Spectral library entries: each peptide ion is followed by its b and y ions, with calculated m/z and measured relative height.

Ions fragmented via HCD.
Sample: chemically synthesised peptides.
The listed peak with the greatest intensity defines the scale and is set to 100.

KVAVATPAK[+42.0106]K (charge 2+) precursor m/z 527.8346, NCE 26
147.113 12 [y1]
228.171 18 [b2]
299.208 9 [b3]
317.218 8 [y2]
378.734 6 [y7^2]
398.276 13 [b4]
454.782 2 [b9^2]
469.313 8 [b5]
485.308 32 [y4]
570.361 8 [b6]
586.356 21 [y5]
657.393 40 [y6]
738.451 6 [b8]
756.461 26 [y7]
827.499 100 [y8]
908.556 14 [b9]
926.567 40 [y9]

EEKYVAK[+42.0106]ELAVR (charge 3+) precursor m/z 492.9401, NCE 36
175.119 59 [y1]
274.187 15 [y2]
345.224 58 [y3]
379.232 5 [y6^2]
458.309 86 [y4]
550.251 15 [b4]
587.351 100 [y5]
649.319 7 [b5]
720.356 6 [b6]
757.457 30 [y6]
828.494 6 [y7]

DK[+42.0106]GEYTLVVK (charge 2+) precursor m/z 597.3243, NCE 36
147.113 49 [y1]
246.181 62 [y2]
286.140 66 [b2]
343.161 37 [b3]
345.250 47 [y3]
458.334 23 [y4]
472.204 8 [b4]
524.271 3 [b9^2]
539.811 5 [y9^2]
559.381 25 [y5]
722.445 33 [y6]
736.315 3 [b6]
849.399 2 [b7]
851.487 14 [y7]
908.509 100 [y8]

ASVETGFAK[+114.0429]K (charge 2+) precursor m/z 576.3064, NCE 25
147.113 10 [y1]
159.076 11 [b2]
258.145 9 [b3]
383.216 3 [y6^2]
387.187 21 [b4]
389.251 10 [y2]
447.738 6 [y7^2]
460.288 16 [y3]
497.272 35 [y8^2]
540.788 13 [y9^2]
545.257 3 [b6]
607.356 17 [y4]
664.378 71 [y5]
692.325 3 [b7]
763.362 2 [b8]
765.425 100 [y6]
894.468 87 [y7]
993.536 15 [y8]
1005.500 8 [b9]
1080.568 2 [y9]

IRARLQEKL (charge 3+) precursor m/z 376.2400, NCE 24
132.102 10 [y1]
260.197 1 [y2]
369.740 4 [b6^2]
429.264 2 [y7^2]
434.262 18 [b7^2]
498.309 60 [b8^2]
507.314 100 [y8^2]

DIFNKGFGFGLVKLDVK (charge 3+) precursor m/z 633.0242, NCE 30
147.113 22 [y1]
229.118 38 [b2]
246.181 100 [y2]
301.697 1 [y5^2]
351.231 3 [y6^2]
361.208 5 [y3]
376.187 7 [b3]
407.773 2 [y7^2]
436.284 6 [y8^2]
474.292 9 [y4]
509.818 5 [y9^2]
538.329 20 [y10^2]
598.809 2 [b11^2]
602.387 16 [y5]
611.863 7 [y11^2]
618.325 9 [b5]
640.374 85 [y12^2]
675.346 1 [b6]
701.456 16 [y6]
704.422 4 [y13^2]
712.390 31 [b13^2]
761.443 55 [y14^2]
768.932 3 [b14^2]
814.540 4 [y7]
822.414 3 [b7]
826.446 11 [b15^2]
834.977 73 [y15^2]
871.561 15 [y8]
879.436 1 [b8]
1018.630 3 [y9]
1026.504 1 [b9]
1075.651 8 [y10]
1083.526 2 [b10]
1196.610 2 [b11]
1222.719 2 [y11]
1279.741 9 [y12]
1295.678 1 [b12]
1423.773 3 [b13]